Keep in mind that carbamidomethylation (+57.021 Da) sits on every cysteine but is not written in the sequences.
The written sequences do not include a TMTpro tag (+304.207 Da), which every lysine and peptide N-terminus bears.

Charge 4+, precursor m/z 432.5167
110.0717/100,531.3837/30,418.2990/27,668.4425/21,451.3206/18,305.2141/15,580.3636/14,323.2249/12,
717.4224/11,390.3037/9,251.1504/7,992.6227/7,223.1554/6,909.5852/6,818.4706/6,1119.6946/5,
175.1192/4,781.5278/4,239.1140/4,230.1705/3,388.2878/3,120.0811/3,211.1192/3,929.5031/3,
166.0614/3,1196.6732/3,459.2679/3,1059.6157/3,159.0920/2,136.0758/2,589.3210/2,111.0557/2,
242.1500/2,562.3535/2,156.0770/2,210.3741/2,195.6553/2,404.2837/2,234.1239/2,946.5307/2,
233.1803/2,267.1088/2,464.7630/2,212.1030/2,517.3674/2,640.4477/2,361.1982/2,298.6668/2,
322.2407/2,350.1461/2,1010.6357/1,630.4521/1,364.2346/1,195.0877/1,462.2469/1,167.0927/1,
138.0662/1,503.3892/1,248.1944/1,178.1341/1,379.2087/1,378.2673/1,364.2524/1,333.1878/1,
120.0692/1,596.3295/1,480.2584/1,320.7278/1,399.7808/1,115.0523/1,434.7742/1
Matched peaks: 451.3206: y1+, 580.3636: y2+, 717.4224: y3+, 818.4706: y4+, 946.5307: y5+, 1059.6157: y6+, 1196.6732: y7+, 418.2990: b1+, 531.3837: b2+, 668.4425: b3+, 781.5278: b4+, 909.5852: b5+, 1010.6357: b6+, 562.3535: y2-H2O+, 929.5031: y5-NH3+, 464.7630: y5-H2O++, 992.6227: b6-H2O+, 390.3037: a1+, 503.3892: a2+, 640.4477: a3+, 211.1192: int(TH-CO), 223.1554: int(LH-CO), 239.1140: int(TH), 242.1500: int(IQ), 251.1504: int(LH), 267.1088: int(HE), 364.2346: int(LHI), 379.2087: int(HIQ), 480.2584: int(HIQT), 110.0717: H immonium, 305.2141: tag ion
What it could be:
#1 ILHIQTHEK (99%)
Calculated monoisotopic mass: 1726.0387 Da
Precursor error: -0.6 ppm
Bond coverage: 8 of 8
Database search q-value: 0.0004
From protein: Antiviral innate immune response receptor RIG-I (RIGI, O95786)
Organism: Homo sapiens
Observed mass: 1726.038 Da

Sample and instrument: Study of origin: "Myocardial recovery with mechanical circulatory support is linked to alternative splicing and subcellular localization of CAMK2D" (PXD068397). The sample comes from Homo sapiens. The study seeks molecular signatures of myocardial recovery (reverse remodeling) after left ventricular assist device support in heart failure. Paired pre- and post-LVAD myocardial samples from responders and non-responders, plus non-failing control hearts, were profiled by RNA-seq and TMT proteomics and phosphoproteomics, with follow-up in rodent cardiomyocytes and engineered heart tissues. Cleavage enzyme: trypsin. Instrument of acquisition: Q Exactive HF-X. The peak lists were processed by MaxQuant, which moves fragments of known charge to their 1+ m/z.